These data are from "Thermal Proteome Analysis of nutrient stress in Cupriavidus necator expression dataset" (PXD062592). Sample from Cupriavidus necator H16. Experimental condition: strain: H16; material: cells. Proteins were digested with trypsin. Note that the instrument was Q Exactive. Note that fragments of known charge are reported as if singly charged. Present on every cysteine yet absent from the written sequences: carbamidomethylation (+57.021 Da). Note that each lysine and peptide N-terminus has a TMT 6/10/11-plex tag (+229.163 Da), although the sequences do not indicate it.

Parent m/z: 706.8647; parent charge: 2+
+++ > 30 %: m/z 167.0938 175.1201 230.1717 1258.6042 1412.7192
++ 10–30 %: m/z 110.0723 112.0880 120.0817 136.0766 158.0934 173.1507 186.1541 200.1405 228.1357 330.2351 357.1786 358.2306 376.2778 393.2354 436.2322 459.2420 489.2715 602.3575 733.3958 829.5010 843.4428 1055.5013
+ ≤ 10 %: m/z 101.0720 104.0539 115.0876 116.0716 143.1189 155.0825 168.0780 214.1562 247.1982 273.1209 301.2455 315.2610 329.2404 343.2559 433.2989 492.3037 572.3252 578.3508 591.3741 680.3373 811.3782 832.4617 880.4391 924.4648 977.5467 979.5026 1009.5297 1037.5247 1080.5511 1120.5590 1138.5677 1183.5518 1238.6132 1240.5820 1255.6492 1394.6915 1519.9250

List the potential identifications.
QMLMVSGFDR
Certainty: almost certain, 99%

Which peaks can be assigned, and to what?
230.1717 [intact tag], 1412.7192 [parent], 175.1201 [y1], 120.0817 [imm. F], 358.2306 [b1], 733.3958 [b4], 602.3575 [b3], 158.0934 [y1-NH3], 489.2715 [b2], 1055.5013 [y9], 112.0880 [imm. R-NH3], 330.2351 [a1], 273.1209 [y2-NH3], 832.4617 [b5], 101.0720 [imm. Q], 811.3782 [y7], 104.0539 [imm. M], 680.3373 [y6], 1238.6132 [b9], 924.4648 [y8]

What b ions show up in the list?
b1, b2, b3, b4, b5 and b9.

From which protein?
Aspartate--tRNA(Asp/Asn) ligase (aspS, Q0KEG8), residues 203 to 212.